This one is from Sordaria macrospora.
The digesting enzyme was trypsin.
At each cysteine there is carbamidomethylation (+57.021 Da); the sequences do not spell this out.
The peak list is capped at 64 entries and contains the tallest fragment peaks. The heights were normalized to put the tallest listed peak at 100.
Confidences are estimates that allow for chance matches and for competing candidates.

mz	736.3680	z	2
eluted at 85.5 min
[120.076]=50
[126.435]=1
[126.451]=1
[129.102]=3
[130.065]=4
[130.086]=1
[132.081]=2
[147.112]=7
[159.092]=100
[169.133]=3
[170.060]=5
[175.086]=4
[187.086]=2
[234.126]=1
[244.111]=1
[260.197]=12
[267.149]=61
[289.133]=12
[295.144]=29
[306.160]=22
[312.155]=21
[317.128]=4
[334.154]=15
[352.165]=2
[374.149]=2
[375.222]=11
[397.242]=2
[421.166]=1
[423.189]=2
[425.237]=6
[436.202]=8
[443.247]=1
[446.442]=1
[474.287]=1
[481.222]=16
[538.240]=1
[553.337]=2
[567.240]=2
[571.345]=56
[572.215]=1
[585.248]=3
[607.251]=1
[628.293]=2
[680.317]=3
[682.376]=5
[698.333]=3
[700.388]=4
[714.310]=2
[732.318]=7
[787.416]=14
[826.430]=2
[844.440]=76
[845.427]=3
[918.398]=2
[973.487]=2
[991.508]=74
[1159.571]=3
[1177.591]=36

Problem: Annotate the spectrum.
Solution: W immonium (159.09), y8 (844.44), y9 (991.51), a2 (267.15), y5 (571.35), y10 (1177.59), b2 (295.14), int. FW-CO (306.16), int. PVD (312.16), b3 (481.22), int. FW (334.15), y7 (787.42), y2 (260.20), y3 (375.22), y1 (147.11), int. PVDL (425.24), y6-H2O (682.38), y6 (700.39), y1-H2O (129.10), y10-H2O (1159.57), b4 (628.29), y5-H2O (553.34), y8-H2O (826.43), y9-H2O (973.49), y4 (474.29), y1-NH3 (130.09)

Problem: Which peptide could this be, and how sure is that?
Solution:
- FFWFGSEPVDLK | 99%

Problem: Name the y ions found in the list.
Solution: y1, y2, y3, y4, y5, y6, y7, y8, y9 and y10.

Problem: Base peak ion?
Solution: The signal at m/z 159.092 is annotated W immonium: the immonium ion of tryptophan.